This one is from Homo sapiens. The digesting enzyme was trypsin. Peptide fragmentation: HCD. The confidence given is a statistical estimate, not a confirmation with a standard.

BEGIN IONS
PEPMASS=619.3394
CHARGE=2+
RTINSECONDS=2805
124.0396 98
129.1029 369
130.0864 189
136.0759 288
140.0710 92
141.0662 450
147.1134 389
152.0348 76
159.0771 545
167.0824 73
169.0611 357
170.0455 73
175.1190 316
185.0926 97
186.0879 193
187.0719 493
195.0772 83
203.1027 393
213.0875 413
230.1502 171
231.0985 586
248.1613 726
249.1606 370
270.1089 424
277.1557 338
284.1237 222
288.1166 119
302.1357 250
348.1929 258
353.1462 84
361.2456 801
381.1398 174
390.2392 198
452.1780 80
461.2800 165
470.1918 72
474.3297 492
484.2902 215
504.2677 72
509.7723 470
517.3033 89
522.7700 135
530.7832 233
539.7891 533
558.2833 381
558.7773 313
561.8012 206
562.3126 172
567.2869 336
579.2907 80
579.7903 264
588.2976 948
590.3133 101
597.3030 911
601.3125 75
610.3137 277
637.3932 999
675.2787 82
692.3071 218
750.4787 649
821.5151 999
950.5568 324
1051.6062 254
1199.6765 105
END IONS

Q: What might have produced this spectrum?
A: GQ(deam)TEALYILTK
Chance of being right: 0.99
Next best: none found

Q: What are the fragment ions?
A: 129.10 is y1-H2O | 130.09 is y1-NH3 | 136.08 is imm(Y) | 147.11 is y1 | 159.08 is a2 | 169.06 is b2-H2O | 170.05 is b2-NH3 | 187.07 is b2 | 203.10 is int(Q(deam)T-CO) | 213.09 is int(Q(deam)T-H2O) | 230.15 is y2-H2O | 231.10 is int(Q(deam)T) | 248.16 is y2 | 249.16 is int(LY-CO) | 270.11 is b3-H2O | 277.16 is int(LY) | 284.12 is int(TEA-H2O) | 288.12 is b3 | 302.14 is int(TEA) | 348.19 is int(ALY) | 361.25 is y3 | 390.24 is int(LYI) | 461.28 is int(ALYI) | 470.19 is b5-H2O | 474.33 is y4 | 517.30 is y9-H2O 2+ | 637.39 is y5 | 750.48 is y6 | 821.52 is y7 | 950.56 is y8 | 1051.61 is y9

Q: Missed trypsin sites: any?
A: Count: 0.

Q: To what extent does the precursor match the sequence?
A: The m/z calculates to 619.3374, so the error is +3.3 ppm.

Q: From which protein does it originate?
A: BBSome complex member BBS5 (BBS5, Q8N3I7), residues 90 to 100.

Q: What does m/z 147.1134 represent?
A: The peak at m/z 147.1134 is assigned to y1, which represents the last residue (K), charge 1+.